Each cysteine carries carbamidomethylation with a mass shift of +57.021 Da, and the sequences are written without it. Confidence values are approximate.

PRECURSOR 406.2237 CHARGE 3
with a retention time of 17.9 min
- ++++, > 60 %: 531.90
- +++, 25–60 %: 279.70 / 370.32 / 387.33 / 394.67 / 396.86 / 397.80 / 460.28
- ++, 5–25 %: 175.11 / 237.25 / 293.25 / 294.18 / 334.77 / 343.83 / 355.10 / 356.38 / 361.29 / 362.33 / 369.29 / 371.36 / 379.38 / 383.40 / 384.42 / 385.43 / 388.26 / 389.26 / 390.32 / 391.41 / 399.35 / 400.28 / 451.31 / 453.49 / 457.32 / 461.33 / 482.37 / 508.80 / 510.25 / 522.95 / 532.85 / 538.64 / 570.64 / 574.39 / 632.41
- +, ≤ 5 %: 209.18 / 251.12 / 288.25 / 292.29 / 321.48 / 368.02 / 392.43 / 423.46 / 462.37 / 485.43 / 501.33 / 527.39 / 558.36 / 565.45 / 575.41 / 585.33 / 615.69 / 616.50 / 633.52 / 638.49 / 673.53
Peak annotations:
175.11 → y1 +R
288.25 → y2 +L
389.26 → y3 +T
460.28 → y4 +A
632.41 → y6 +TA
457.32 → b3 +RHY
585.33 → b4 +Q
293.25 → b4^2+
343.83 → b5^2+ +T
379.38 → b6^2+ +A
334.77 → b5-H2O^2+
370.32 → b6-H2O^2+
461.33 → y4 isotope
633.52 → y6 isotope
Sequence: RHYQTAATLR
Posterior probability: 0.99
Modified residues: none | Formula: C52H85N19O15 | Calculated mass: 1215.6473 Da | Mass error: +1.7 ppm | Explained intensity: 26% | Bonds covered: 7 of 9 | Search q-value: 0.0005 | Protein match: L-gulono-1,4-lactone dehydrogenase (Rv1771, P9WIT3) | Position in protein: 386-395

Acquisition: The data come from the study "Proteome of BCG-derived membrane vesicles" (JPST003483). The sample was prepared from Mycobacterium tuberculosis variant bovis BCG. Conditions of this sample: strain: BCG; material: membrane vesicles; extract: SDS-PAGE in-gel tryptic digest. Enzyme: trypsin. Measurements were performed with LTQ Orbitrap Velos Pro as the instrument. MS2 resolution: low (0.5 m/z tolerance).